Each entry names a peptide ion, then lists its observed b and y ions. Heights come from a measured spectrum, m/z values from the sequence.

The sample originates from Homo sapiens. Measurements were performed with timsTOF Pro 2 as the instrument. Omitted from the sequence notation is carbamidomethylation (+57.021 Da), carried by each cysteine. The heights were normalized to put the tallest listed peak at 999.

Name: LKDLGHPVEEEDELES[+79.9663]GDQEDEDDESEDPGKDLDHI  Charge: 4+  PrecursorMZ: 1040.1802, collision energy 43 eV
1. 242.186   322 b(2)
2. 269.161   305 y(2)
3. 332.692   179 b(6)^2
4. 357.213   90 b(3)
5. 370.701   296 y(6)^2
6. 384.188   175 y(3)
7. 399.211   202 y(7)^2
8. 447.738   385 y(8)^2
9. 497.272   125 y(4)
10. 505.251   390 y(9)^2
11. 527.319   197 b(5)
12. 559.796   278 b(10)^2
13. 569.772   229 y(10)^2
14. 612.299   309 y(5)
15. 613.288   582 y(11)^2
16. 624.317   354 b(11)^2
17. 664.378   403 b(6)
18. 677.810   488 y(12)^2
19. 681.830   305 b(12)^2
20. 740.394   246 y(6)
21. 746.352   314 b(13)^2
22. 761.430   229 b(7)
23. 792.837   99 y(14)^2
24. 797.415   439 y(7)
25. 802.894   193 b(14)^2
26. 857.358   367 y(15)^2
27. 860.499   134 b(8)
28. 867.415   188 b(15)^2
29. 894.468   999 y(8)
30. 914.871   206 y(16)^2
31. 989.541   233 b(9)
32. 1009.495   278 y(9)
33. 1118.584   211 b(10)
34. 1129.446   372 y(20)^2
35. 1138.537   220 y(10)
36. 1165.489   40 b(20)^2
37. 1225.570   166 y(11)
38. 1247.627   152 b(11)
39. 1354.612   45 y(12)
40. 1362.654   229 b(12)
41. 1469.639   224 y(13)
42. 1491.696   264 b(13)
43. 1584.666   103 y(14)
44. 1604.780   161 b(14)
45. 1713.709   107 y(15)
46. 1733.823   197 b(15)
47. 1773.707   215 b(31)^2
48. 1828.736   152 y(16)
49. 1958.764   175 y(34)^2

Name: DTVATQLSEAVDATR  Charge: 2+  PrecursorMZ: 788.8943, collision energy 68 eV
1. 217.082   567 b(2)
2. 276.167   219 y(2)
3. 316.150   287 b(3)
4. 347.204   999 y(3)
5. 387.187   489 b(4)
6. 462.231   210 y(4)
7. 488.235   185 b(5)
8. 561.299   128 y(5)
9. 616.294   82 b(6)
10. 632.336   571 y(6)
11. 729.378   266 b(7)
12. 761.379   177 y(7)
13. 816.410   86 b(8)
14. 848.411   708 y(8)
15. 961.495   947 y(9)
16. 1089.553   310 y(10)
17. 1115.558   18 b(11)
18. 1190.601   571 y(11)
19. 1261.638   319 y(12)
20. 1360.707   18 y(13)

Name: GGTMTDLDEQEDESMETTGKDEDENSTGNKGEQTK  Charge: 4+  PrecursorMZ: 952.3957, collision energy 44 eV
1. 147.113   826 y(1)
2. 376.219   586 y(3)
3. 505.262   466 y(4)
4. 525.265   999 y(10)^2
5. 562.283   440 y(5)
6. 563.213   733 b(6)
7. 861.442   653 y(8)
8. 962.490   519 y(9)
9. 1163.565   919 y(11)
10. 1292.608   186 y(12)
11. 1407.635   786 y(13)
12. 1473.567   253 b(27)^2
13. 1536.677   440 y(14)
14. 1651.704   306 y(15)
15. 1779.799   146 y(16)

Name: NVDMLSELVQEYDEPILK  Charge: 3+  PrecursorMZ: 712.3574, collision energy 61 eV
1. 214.119   409 b(2)
2. 260.197   999 y(2)
3. 329.146   460 b(3)
4. 460.186   331 b(4)
5. 470.334   350 y(4)
6. 573.270   655 b(5)
7. 599.376   305 y(5)
8. 660.302   221 b(6)
9. 714.403   668 y(6)
10. 789.345   240 b(7)
11. 877.467   260 y(7)
12. 902.429   58 b(8)
13. 961.477   260 y(16)^2
14. 1006.509   383 y(8)
15. 1134.568   422 y(9)
16. 1233.636   285 y(10)
17. 1346.720   285 y(11)
18. 1562.795   58 y(13)
19. 1675.879   441 y(14)

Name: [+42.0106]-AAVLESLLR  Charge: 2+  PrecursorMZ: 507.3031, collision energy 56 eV
1. 175.119   768 y(1)
2. 284.160   760 b(3)
3. 288.203   734 y(2)
4. 397.245   248 b(4)
5. 488.319   999 y(4)
6. 617.362   393 y(5)
7. 730.446   598 y(6)
8. 829.514   350 y(7)

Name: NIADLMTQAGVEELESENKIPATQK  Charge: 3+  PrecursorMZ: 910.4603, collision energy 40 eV
1. 138.089   591 y(2)^2
2. 147.113   557 y(1)
3. 228.134   612 b(2)
4. 299.171   353 b(3)
5. 376.219   999 y(3)
6. 414.198   333 b(4)
7. 447.256   503 y(4)
8. 450.269   136 y(8)^2
9. 527.282   299 b(5)
10. 544.309   652 y(5)
11. 657.393   333 y(6)
12. 759.371   340 b(7)
13. 887.429   496 b(8)
14. 899.531   156 y(8)
15. 1028.573   75 y(9)
16. 1115.605   272 y(10)
17. 1244.648   326 y(11)
18. 1357.732   374 y(12)
19. 1771.907   156 y(16)
20. 1971.003   265 y(18)

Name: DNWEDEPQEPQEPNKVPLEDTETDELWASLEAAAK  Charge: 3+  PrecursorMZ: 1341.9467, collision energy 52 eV
1. 147.113   361 y(1)
2. 360.224   734 y(4)
3. 416.156   349 b(3)
4. 489.267   674 y(5)
5. 545.199   698 b(4)
6. 602.351   445 y(6)
7. 660.226   289 b(5)
8. 689.383   879 y(7)
9. 760.420   879 y(8)
10. 789.269   782 b(6)
11. 886.321   470 b(7)
12. 946.499   337 y(9)
13. 1014.380   301 b(8)
14. 1045.002   470 y(19)^2
15. 1059.583   361 y(10)
16. 1143.422   493 b(9)
17. 1158.584   530 y(21)^2
18. 1188.626   325 y(11)
19. 1215.605   470 y(22)^2
20. 1264.132   541 y(23)^2
21. 1303.653   541 y(12)
22. 1368.534   554 b(11)
23. 1404.701   999 y(13)
24. 1441.209   578 y(26)^2
25. 1533.743   650 y(14)
26. 1618.286   855 y(29)^2
27. 1634.791   337 y(15)
28. 1682.807   385 y(30)^2
29. 1740.320   578 y(31)^2
30. 1749.818   421 y(16)
31. 1804.842   554 y(32)^2
32. 1878.860   554 y(17)
33. 1935.836   325 b(16)
34. 1991.944   217 y(18)

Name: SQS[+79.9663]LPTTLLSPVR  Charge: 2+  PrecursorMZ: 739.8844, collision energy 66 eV
1. 175.119   75 y(1)
2. 216.098   195 b(2)
3. 274.187   33 y(2)
4. 371.240   169 y(3)
5. 383.096   85 b(3)
6. 458.272   189 y(4)
7. 571.356   96 y(5)
8. 684.440   108 y(6)
9. 694.281   29 b(6)
10. 785.488   148 y(7)
11. 886.536   82 y(8)
12. 983.588   999 y(9)
13. 1096.672   79 y(10)
14. 1263.671   58 y(11)

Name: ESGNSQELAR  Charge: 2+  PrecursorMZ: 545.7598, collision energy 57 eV
1. 359.240   103 y(3)
2. 488.283   746 y(4)
3. 616.341   769 y(5)
4. 703.373   700 y(6)
5. 817.416   999 y(7)
6. 874.438   425 y(8)
7. 961.470   299 y(9)

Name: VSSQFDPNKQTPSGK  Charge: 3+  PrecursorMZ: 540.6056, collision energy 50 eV
1. 291.166   811 y(3)
2. 388.219   611 y(4)
3. 478.762   846 y(9)^2
4. 489.267   999 y(5)
5. 549.267   529 b(5)
6. 617.325   458 y(6)
7. 673.839   588 y(12)^2
8. 859.463   400 y(8)
9. 956.516   670 y(9)
10. 1071.543   411 y(10)
11. 1218.611   376 y(11)
12. 1232.591   118 b(11)